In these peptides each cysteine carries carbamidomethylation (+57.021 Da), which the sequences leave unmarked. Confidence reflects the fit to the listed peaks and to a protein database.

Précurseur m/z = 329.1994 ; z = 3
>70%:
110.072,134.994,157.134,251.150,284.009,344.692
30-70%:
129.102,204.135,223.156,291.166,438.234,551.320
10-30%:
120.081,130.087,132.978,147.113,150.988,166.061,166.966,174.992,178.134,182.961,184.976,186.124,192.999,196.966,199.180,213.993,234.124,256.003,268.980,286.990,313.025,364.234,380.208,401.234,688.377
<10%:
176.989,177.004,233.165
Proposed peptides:
#1 ALLHIFSGK (confident)
Molecular formula: C47H76N12O11
Mass error: +0.7 ppm
Intensity explained: 61%
Bonds covered: 7 of 8
Order not fixed by the main ion series: A1-L2
Matched peaks:
  251.150 internal LH
  344.692 y6++
  110.072 imm(H)
  157.134 a2
  438.234 y4
  551.320 y5
  223.156 internal LH-CO
  291.166 y3
  129.102 y1-H2O
  204.135 y2
  364.234 internal LLH
  688.377 y6
  401.234 y7++
  147.113 y1
  130.087 y1-NH3
  120.081 imm(F)
  186.124 y2-H2O

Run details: Sample source (organism): Homo sapiens. Protease used: trypsin. Ions fragmented via HCD.